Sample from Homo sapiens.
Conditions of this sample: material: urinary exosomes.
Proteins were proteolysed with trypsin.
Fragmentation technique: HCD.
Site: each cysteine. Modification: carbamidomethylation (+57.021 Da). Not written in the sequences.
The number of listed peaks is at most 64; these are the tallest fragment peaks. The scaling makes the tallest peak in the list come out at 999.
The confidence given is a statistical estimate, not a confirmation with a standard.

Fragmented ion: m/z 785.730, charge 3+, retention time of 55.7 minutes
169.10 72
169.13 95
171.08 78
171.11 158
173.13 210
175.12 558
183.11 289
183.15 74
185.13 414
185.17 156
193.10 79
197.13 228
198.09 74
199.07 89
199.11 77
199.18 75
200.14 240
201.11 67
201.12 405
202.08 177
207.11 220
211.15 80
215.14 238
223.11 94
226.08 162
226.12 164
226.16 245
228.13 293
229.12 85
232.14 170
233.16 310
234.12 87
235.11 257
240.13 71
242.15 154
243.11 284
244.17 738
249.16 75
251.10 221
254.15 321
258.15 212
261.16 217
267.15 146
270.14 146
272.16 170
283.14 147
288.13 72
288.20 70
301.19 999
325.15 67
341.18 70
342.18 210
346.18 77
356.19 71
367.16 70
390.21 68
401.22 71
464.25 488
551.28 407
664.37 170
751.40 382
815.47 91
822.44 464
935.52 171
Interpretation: IASFFSNNLDYFIASLSYGPK isolated at M+1 (confidence 80%) / other (confidence 20%)
Fragment ions:
244.17	y2
301.19	y3
464.25	y4
551.28	y5
664.37	y6
751.40	y7
822.44	y8
935.52	y9
185.13	b2
272.16	b3
226.16	y2-H2O
254.15	b3-H2O
401.22	b4-H2O
342.18	internal NNL